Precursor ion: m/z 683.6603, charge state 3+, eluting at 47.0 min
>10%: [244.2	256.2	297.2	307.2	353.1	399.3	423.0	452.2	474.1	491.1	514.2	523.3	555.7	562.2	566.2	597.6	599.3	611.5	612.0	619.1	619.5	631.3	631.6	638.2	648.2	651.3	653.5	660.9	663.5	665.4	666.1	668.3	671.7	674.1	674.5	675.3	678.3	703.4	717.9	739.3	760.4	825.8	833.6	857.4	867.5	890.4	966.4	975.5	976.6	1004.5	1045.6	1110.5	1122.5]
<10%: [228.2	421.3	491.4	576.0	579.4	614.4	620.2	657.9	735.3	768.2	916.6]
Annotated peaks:
491.1  y(4)
562.2  y(5)
833.6  y(8)
1045.6  y(10)
523.3  y(10)++
660.9  y(12)++
717.9  y(13)++
825.8  y(15)++
890.4  y(16)++
975.5  y(18)++
399.3  b(4)
514.2  b(5)
857.4  b(8)
1004.5  b(9)
735.3  b(14)-H2O++
Peptide matches:
1. VGLEDTNKM(ox)PDGTLATNEK (0.99)
Mods: oxidation on M9 | Chemical formula: C84H141N23O34S | Monoisotopic mass: 2047.9732 Da | From protein: 3-keto-5-aminohexanoate cleavage enzyme (AB1Y20_021751, A0AB34JKC5) | Species: Prymnesium parvum | Measured neutral mass: 2047.959 Da

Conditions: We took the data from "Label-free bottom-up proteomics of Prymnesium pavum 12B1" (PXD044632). Material from Prymnesium parvum was analysed. The peptides come from proteins digested with trypsin. Fragmentation: CID; instrument: Orbitrap Fusion. Fragment m/z values are accurate only to about 0.5.